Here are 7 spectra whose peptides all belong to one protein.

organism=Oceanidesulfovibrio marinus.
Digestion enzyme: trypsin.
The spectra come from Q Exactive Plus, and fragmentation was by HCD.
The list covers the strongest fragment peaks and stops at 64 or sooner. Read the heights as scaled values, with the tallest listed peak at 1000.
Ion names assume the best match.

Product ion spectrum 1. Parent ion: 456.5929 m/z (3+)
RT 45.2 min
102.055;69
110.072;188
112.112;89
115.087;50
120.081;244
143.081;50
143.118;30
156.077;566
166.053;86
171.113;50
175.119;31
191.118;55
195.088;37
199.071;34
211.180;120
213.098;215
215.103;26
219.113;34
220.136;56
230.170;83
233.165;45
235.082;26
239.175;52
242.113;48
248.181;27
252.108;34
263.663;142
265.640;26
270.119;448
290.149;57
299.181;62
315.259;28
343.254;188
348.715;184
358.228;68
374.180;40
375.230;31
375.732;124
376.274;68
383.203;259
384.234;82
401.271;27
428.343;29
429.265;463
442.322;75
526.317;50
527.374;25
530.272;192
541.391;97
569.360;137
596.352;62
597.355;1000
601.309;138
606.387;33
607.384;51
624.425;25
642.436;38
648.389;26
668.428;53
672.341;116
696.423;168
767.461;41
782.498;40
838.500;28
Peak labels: y1+ (156.08), y2+ (213.10), y3+ (270.12), y4+ (383.20), y5+ (530.27), y5++ (265.64), y6+ (601.31), y7+ (672.34), b2+ (358.23), b3+ (429.27), b4+ (526.32), b5+ (597.36), b6+ (696.42), b7+ (767.46), b8+ (838.50), y2-H2O+ (195.09), y3-H2O+ (252.11), a3+ (401.27), a5+ (569.36), a6+ (668.43), int AA-CO (115.09), int AA (143.08), int AV-CO (143.12), int AV (171.11), int AF-CO (191.12), int AF (219.11), int AAF (290.15), Imm-H (110.07), Imm-F (120.08), intact tag (230.17)
Putative IDs:
  [TMT6plex]-GAAPAVAAFLGGH, firm, 99%

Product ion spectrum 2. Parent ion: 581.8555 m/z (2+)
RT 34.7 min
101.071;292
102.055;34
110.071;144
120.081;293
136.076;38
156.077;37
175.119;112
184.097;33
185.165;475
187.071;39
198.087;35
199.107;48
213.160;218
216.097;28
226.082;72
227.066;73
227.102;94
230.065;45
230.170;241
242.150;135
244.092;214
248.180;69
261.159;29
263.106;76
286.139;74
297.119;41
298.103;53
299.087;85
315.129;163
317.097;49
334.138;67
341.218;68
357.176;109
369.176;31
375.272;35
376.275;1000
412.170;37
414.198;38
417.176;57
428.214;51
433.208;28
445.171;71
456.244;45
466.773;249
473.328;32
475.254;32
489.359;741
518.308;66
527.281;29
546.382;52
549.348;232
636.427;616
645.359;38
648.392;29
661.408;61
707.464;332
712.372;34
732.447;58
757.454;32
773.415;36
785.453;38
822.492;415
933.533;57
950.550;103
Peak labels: y1+ (376.28), y2+ (489.36), y3+ (636.43), y4+ (707.46), y5+ (822.49), y6+ (950.55), b2+ (213.16), b3+ (341.22), b4+ (456.24), b5+ (527.28), y6-H2O++ (466.77), a2+ (185.17), int DA (187.07), int QD-CO (216.10), int LQ (242.15), int QD (244.09), int FL (261.16), int QDA (315.13), int DAF (334.14), int LQD (357.18), int LQDA (428.21), Imm-Q (101.07), Imm-F (120.08), intact tag (230.17)
Putative IDs:
  VLQDAFLK[TMT6plex], firm, 99%

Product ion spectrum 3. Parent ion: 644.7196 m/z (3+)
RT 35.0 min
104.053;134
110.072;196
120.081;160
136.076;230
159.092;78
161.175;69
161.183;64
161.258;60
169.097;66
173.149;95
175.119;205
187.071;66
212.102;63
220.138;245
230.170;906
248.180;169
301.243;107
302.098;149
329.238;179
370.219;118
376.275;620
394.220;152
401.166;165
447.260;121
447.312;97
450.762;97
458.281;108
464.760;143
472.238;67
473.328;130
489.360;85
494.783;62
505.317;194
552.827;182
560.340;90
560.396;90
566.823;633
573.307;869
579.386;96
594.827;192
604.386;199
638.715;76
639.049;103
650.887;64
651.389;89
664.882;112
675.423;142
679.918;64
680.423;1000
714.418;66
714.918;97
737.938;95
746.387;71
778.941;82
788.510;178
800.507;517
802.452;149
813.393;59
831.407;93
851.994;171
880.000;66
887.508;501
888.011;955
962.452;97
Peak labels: y1+ (376.28), y2+ (505.32), y3+ (604.39), y5+ (800.51), y6++ (579.39), y7++ (680.42), y8++ (737.94), y9++ (802.45), b1+ (329.24), b2+ (458.28), b3+ (573.31), b5++ (566.82), b7++ (664.88), b8++ (714.42), b9++ (778.94), a1+ (301.24), precursor-H2O+++ (638.72), precursor-NH3+++ (639.05), int W[Oxidation]K[TMT6plex] (560.34), Imm-W (159.09), intact tag (230.17), b8++ iso1 (714.92)
Putative IDs:
  [TMT6plex]-VEDW[Oxidation]K[TMT6plex]PVVEK[TMT6plex], good, 90%

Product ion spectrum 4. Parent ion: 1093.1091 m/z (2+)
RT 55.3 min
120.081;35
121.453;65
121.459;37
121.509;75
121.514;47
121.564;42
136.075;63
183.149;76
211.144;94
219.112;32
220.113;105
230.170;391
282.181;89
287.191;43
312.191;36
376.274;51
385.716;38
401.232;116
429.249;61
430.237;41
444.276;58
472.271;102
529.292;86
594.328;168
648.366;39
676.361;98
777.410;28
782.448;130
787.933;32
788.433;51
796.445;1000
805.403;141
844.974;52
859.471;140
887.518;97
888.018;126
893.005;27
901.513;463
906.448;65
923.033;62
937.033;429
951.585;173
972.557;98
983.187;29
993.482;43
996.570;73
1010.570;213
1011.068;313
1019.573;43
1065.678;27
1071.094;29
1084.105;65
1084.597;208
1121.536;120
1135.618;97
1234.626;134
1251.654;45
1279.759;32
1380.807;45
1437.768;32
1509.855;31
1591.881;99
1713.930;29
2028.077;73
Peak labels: y5+ (594.33), y6+ (951.59), y9+ (1279.76), y10+ (1380.81), y11+ (1509.86), y13+ (1713.93), b1+ (287.19), b2+ (401.23), b3+ (472.27), b4+ (529.29), b5+ (676.36), b6+ (805.40), b7+ (906.45), b8+ (993.48), b9+ (1121.54), b10+ (1234.63), b11+ (1591.88), b11++ (796.45), b12++ (844.97), b13++ (901.51), b14++ (937.03), b15++ (1010.57), b11-NH3++ (787.93), a3+ (444.28), a5+ (648.37), a6+ (777.41), precursor-H2O++ (1084.11), precursor-NH3++ (1084.60), int PI-CO (183.15), int PI (211.14), int AF (219.11), int PIA (282.18), int PIAF (429.25), Imm-F (120.08), intact tag (230.17), b11-NH3++ iso1 (788.43), b15++ iso1 (1011.07)
Putative IDs:
  [TMT6plex]-GNAGFETSQIK[TMT6plex]PIAFF, firm, 99%

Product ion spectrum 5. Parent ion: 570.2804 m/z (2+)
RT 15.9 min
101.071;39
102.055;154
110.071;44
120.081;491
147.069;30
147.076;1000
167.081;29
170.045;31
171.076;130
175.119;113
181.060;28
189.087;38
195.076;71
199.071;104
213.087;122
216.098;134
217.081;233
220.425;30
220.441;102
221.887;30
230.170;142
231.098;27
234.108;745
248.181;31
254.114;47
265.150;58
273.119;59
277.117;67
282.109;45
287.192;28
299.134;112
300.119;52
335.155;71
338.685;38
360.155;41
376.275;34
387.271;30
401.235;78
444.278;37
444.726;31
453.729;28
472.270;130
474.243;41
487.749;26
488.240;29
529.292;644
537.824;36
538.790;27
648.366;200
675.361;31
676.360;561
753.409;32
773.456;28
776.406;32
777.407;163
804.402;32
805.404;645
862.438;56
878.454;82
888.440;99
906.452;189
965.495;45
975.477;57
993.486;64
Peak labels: y1+ (147.08), y2+ (234.11), y3+ (335.16), b1+ (287.19), b2+ (401.24), b3+ (472.27), b4+ (529.29), b5+ (676.36), b6+ (805.40), b7+ (906.45), b8+ (993.49), y2-H2O+ (216.10), y2-NH3+ (217.08), b7-H2O+ (888.44), b8-H2O+ (975.48), a3+ (444.28), a5+ (648.37), a6+ (777.41), a7+ (878.45), int TS-H2O (171.08), int TS (189.09), int ET-H2O (213.09), int ET (231.10), int FE (277.12), Imm-Q (101.07), Imm-E (102.06), Imm-F (120.08), intact tag (230.17)
Putative IDs:
  [TMT6plex]-GNAGFETSQ, firm, 99%

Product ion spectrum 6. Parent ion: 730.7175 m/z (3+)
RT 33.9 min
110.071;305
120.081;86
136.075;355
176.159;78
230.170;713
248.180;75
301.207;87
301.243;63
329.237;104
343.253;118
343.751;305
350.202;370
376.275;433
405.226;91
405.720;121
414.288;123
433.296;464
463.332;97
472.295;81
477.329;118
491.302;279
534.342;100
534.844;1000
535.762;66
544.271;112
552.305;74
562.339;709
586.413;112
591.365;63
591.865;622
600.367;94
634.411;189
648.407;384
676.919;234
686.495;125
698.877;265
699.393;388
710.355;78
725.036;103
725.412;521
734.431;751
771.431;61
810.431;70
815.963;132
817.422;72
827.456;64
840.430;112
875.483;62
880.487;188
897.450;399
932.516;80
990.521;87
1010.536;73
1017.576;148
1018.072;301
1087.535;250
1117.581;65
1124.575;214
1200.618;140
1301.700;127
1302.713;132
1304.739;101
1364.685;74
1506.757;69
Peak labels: y1+ (376.28), y2+ (491.30), y3+ (562.34), y4+ (699.39), y4++ (350.20), y5+ (827.46), y6+ (990.52), y7++ (552.31), y10++ (710.36), b1+ (301.21), b2+ (414.29), b3+ (600.37), b5+ (771.43), b8+ (1087.54), b9+ (1200.62), y5-NH3+ (810.43), y5-H2O++ (405.23), y5-NH3++ (405.72), precursor-NH3+++ (725.04), Imm-H (110.07), Imm-Y (136.08), intact tag (230.17)
Putative IDs:
  [TMT6plex]-ALWGNSNDLYQHADK[TMT6plex], firm, 99%

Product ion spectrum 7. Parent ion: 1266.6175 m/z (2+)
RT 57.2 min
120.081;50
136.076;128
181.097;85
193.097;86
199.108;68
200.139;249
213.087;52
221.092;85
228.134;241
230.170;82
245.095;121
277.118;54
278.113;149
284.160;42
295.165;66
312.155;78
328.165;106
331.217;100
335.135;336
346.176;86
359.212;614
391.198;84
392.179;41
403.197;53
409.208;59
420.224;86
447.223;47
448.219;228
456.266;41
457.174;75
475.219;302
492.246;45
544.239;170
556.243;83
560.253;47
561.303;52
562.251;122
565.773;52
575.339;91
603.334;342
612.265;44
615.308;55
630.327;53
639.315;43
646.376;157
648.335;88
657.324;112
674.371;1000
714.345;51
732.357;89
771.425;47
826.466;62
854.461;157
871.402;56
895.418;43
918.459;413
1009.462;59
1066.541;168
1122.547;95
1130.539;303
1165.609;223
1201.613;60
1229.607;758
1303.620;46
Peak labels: y2+ (295.17), y3+ (409.21), y11+ (1303.62), b1+ (359.21), b2+ (456.27), b3+ (603.33), b4+ (674.37), b5+ (771.43), b6+ (918.46), b8+ (1130.54), b9+ (1229.61), y3-H2O+ (391.20), y3-NH3+ (392.18), y5-NH3+ (612.27), b6-CH4SO+ (854.46), b8-CH4SO+ (1066.54), b9-CH4SO+ (1165.61), a1+ (331.22), a3+ (575.34), a4+ (646.38), a9+ (1201.61), int PT-H2O (181.10), int GY-CO (193.10), int PT (199.11), int NL-CO (200.14), int PD (213.09), int GY (221.09), int NL (228.13), int PM[Oxidation] (245.10), int FE (277.12), int YN (278.11), int PDV (312.16), int PTF-H2O (328.17), int GYN (335.14), int PTF (346.18), int LGYN (448.22), int PM[Oxidation]PD (457.17), int PTFE (475.22), int PM[Oxidation]PDV (556.24), int PFAPM[Oxidation] (560.25), int PTFES (562.25), int PDVPTF (657.32), Imm-F (120.08), Imm-Y (136.08), intact tag (230.17)
Putative IDs:
  [TMT6plex]-EPFAPM[Oxidation]PDVPTFESLGYNLY, firm, 99%

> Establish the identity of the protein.
Tripartite tricarboxylate transporter substrate binding protein (DQK91_02530, A0A6P1ZLY3).

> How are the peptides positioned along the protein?
GNAGFETSQ (105-113), GNAGFETSQIKPIAFF (105-120), GAAPAVAAFLGGH (185-197), ALWGNSNDLYQHADK (200-214), EPFAPMPDVPTFESLGYNLY (224-243), VLQDAFLK (263-270), VEDWKPVVEK (304-313).

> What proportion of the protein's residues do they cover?
26% (82 of 316 residues).